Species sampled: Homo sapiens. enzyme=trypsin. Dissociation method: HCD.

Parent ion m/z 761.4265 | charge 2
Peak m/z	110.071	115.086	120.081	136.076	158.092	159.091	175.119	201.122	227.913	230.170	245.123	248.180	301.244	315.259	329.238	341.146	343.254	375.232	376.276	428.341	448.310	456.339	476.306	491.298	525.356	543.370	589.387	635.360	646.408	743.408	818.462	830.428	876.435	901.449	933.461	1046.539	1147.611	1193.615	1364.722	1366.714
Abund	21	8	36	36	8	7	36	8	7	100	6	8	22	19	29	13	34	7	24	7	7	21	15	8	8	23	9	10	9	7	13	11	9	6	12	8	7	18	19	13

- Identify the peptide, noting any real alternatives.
  (tmt)-VFLGN(deam)GISELSR
Est. probability: 90%
Competing matches: -

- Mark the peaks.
  * 120.081 = Imm-F
* 158.092 = y1-NH3
* 175.119 = y1
* 230.170 = tag ion
* 245.123 = y2-NH3
* 301.244 = a1
* 329.238 = b1
* 375.232 = y3
* 448.310 = a2
* 476.306 = b2
* 589.387 = b3
* 646.408 = b4
* 743.408 = y7-H2O
* 818.462 = b6
* 876.435 = y8
* 933.461 = y9
* 1046.539 = y10
* 1147.611 = b9
* 1193.615 = y11

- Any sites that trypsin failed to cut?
  Missed cleavages: none.